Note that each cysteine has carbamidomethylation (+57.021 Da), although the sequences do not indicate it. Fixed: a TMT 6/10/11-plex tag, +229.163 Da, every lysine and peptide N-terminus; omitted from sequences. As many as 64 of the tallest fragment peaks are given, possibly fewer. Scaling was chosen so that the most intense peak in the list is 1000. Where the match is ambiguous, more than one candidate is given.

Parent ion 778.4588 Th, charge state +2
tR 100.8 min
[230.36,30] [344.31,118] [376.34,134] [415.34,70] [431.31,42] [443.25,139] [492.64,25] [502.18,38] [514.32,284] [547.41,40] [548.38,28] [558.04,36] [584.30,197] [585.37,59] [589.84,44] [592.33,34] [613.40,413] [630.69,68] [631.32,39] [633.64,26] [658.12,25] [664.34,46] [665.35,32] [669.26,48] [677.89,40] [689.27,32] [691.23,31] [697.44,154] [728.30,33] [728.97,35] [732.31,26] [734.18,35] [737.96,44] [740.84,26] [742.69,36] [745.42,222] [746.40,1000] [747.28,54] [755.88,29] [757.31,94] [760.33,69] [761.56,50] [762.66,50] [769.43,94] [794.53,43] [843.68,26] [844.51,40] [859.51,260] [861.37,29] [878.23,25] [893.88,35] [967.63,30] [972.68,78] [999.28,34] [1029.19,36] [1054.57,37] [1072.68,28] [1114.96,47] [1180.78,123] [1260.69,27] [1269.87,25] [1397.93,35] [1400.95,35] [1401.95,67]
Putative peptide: GPAEIPGLTDK - 99%
Modified residues: only the fixed ones | Elemental formula: C64[13C]8H120N14[15N]2O21 | Error: +0.5 ppm | Share of listed intensity explained: 28% | Organism: Paratrimastix pyriformis | Precursor neutral mass: 1554.903 Da | Order taken from the database: P2-E4, G7-L8, T9-D10
Ion assignments: 376.34 y1; 592.33 y3; 762.66 y5; 859.51 y6; 972.68 y7; 1269.87 y10; 584.30 b4; 697.44 b5; 794.53 b6; 1180.78 b10; 745.42 y5-NH3; 769.43 p-H2O++; 585.37 b4 iso1

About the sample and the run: Taxon: Paratrimastix pyriformis. The sample: material: cells; tmt channels: differential centrifugation subcellular fractions (LOPIT). The protein sample was treated with trypsin for digestion. The instrument in this experiment was Orbitrap Fusion; ions were fragmented by CID. Low-resolution MS/MS; allow 0.5 m/z on fragment masses.